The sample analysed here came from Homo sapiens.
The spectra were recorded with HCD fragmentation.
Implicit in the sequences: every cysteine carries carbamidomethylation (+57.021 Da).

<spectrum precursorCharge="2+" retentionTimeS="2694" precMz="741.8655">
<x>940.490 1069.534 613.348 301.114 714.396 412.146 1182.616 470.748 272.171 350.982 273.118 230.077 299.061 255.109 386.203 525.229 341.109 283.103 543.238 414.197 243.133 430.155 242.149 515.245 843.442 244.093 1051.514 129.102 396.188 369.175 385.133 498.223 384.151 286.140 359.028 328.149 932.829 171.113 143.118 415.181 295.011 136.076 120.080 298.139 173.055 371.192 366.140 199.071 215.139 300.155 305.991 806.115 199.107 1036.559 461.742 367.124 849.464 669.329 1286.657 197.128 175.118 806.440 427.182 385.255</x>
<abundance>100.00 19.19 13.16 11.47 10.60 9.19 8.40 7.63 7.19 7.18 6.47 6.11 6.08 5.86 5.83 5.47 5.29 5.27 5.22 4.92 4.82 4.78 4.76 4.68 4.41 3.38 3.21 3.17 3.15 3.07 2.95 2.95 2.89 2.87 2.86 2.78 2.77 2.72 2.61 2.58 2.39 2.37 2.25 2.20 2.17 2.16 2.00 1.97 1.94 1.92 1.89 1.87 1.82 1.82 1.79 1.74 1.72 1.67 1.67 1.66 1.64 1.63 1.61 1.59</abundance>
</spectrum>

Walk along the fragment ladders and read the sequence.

Neutral precursor mass: 1481.716 Da, from m/z 741.8655 at charge 2+.

y series, read from the C-terminus, starting from water plus a proton (19.018):
y1 175.118: +156.100 = R
y2 272.171: +97.053 = P
y3 385.255: +113.084 = L/I
y5 613.348: +228.093 = a gap (could be D + L/I, or E + V, or M + P, or N + N, in either order)
y6 714.396: +101.048 = T
y7 843.442: +129.046 = E
y8 940.490: +97.048 = P
y9 1069.534: +129.044 = E
y10 1182.616: +113.082 = L/I
End of the y ladder to MH+: 300.11 = a gap (could be H + Y, or N + W, in either order)

b series (read from the N-terminus; start 1.007, a proton):
b2 173.055: +172.048 = a gap (could be D + G, in either order)
b3 230.077: +57.022 = G
b4 301.114: +71.037 = A
b5 414.197: +113.083 = L/I
b6 543.238: +129.041 = E

Partial sequence: <172.048>GALEPET<228.093>LPR. Mass does not tell L from I, so L stands for either.

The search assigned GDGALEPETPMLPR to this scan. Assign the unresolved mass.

GD accounts for the 172.048 gap (calc. 172.048).
PM accounts for the 228.093 gap (calc. 228.093).
Whole peptide: calculated 1481.718 Da, measured 1481.716.

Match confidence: firm
Assignments: int TP-CO (171.113), b2 (173.055), y1 (175.118), int TP (199.107), int LE-CO (215.139), b3 (230.077), int GAL (242.149), int LE (243.133), int DGA (244.093), y2 (272.171), a4 (273.118), b4-H2O (283.103), b4 (301.114), int PET (328.149), int GALE (371.192), y3 (385.255), a5 (386.203), b5-H2O (396.188), b5 (414.197), y8-H2O²⁺ (461.742), y8²⁺ (470.748), a6 (515.245), b6-H2O (525.229), b6 (543.238), y5 (613.348), int PETPML (669.329), y6 (714.396), y7 (843.442), y8 (940.490), y9-H2O (1051.514), y9 (1069.534), y10 (1182.616)